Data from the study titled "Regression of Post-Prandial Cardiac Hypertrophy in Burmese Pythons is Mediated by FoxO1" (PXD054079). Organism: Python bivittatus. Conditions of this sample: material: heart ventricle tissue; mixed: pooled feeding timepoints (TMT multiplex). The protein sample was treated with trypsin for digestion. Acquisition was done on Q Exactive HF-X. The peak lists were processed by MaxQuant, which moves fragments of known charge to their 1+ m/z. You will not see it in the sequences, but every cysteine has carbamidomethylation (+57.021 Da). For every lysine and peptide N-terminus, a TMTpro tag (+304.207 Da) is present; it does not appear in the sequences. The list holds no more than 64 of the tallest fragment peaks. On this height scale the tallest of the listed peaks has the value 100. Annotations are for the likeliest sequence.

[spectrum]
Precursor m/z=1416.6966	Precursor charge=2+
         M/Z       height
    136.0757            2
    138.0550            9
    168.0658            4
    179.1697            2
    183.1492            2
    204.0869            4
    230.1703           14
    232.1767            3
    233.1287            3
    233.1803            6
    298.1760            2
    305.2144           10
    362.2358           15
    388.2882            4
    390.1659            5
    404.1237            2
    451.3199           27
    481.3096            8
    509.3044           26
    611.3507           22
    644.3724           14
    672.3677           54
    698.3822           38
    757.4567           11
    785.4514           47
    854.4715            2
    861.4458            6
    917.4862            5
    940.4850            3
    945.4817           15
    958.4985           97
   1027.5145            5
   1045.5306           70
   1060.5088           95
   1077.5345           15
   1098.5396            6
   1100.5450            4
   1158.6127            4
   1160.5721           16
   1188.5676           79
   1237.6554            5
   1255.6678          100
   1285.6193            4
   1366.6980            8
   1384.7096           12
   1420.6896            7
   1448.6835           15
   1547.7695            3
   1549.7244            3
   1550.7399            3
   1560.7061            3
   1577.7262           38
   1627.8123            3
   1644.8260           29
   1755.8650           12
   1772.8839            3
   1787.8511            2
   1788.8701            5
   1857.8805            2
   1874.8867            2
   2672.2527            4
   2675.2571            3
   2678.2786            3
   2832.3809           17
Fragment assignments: 451.32 -> y1, 611.35 -> y2, 698.38 -> y3, 861.45 -> y4, 958.50 -> y5, 1045.53 -> y6, 1158.61 -> y7, 1255.67 -> y8, 1384.71 -> y9, 1547.77 -> y10, 1644.83 -> y11, 1772.88 -> y12, 362.24 -> b1, 509.30 -> b2, 672.37 -> b3, 785.45 -> b4, 945.48 -> b5, 1060.51 -> b6, 1188.57 -> b7, 1285.62 -> b8, 1448.68 -> b9, 1577.73 -> b10, 1787.85 -> b12, 1874.89 -> b13, 940.49 -> y5-H2O, 1027.51 -> y6-H2O, 1237.66 -> y8-H2O, 1366.70 -> y9-H2O, 1627.81 -> y11-NH3, 1755.87 -> y12-NH3, 1560.71 -> b10-NH3, 1857.88 -> b13-NH3, 481.31 -> a2, 644.37 -> a3, 757.46 -> a4, 917.49 -> a5, 1160.57 -> a7, 1420.69 -> a9, 1549.72 -> a10, 2832.38 -> p, 298.18 -> int. PIS, 390.17 -> int. PYE, 404.12 -> int. CDQ, 136.08 -> imm Y, 305.21 -> tag ion, 1550.74 -> a10 13C
Peptide: GFYICDQPYEPISPYSCK (confidence 99%)
Modified residues: only the fixed ones | Elemental formula: C117[13C]14H192N24[15N]4O37S2 | Precursor mass error: -0.3 ppm | Bond coverage: 17 of 17 | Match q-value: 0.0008 | Source protein: Bifunctional glutamate/proline--tRNA ligase (EPRS, A0A9F5IZ24) | Protein positions: 597-614 | Precursor neutral mass: 2831.379 Da